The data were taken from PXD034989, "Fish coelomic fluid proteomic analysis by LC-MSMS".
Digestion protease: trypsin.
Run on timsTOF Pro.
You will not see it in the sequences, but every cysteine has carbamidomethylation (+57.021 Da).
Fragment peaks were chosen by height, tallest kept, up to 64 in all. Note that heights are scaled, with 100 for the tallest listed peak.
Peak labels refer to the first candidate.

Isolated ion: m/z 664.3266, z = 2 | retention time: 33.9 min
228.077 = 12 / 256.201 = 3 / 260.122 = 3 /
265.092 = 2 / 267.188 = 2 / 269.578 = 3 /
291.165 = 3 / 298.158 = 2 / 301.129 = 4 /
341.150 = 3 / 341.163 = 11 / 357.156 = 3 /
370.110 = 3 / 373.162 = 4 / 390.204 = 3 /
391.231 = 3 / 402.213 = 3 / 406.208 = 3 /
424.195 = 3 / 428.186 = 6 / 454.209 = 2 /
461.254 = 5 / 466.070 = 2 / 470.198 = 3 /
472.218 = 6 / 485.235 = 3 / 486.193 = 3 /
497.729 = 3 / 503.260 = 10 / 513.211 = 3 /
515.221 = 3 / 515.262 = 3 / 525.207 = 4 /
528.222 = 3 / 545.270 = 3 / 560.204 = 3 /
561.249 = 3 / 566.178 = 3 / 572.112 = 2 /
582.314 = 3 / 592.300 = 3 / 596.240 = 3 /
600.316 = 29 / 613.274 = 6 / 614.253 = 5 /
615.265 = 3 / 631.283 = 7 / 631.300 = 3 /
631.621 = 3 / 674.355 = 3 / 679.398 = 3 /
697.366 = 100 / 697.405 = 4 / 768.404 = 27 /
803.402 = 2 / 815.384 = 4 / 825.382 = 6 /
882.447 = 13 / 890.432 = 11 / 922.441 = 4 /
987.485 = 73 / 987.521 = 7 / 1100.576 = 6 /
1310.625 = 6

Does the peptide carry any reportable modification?
No modifications to list.

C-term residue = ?
Lysine, written K.

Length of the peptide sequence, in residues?
It contains 12 residues.

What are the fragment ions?
406.208 (y3), 503.260 (y4), 600.316 (y5), 697.366 (y6), 768.404 (y7), 882.447 (y8), 260.122 (b3), 631.283 (b6), 825.382 (b8), 922.441 (b9), 428.186 (b4-H2O), 613.274 (b6-H2O), 614.253 (b6-NH3), 301.129 (int. WN), 357.156 (int. PVC), 391.231 (int. PPPV), 454.209 (int. PPVC)

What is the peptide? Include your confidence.
TGTWNAPPPVCK (confidence 0.99)

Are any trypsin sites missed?
No missed sites.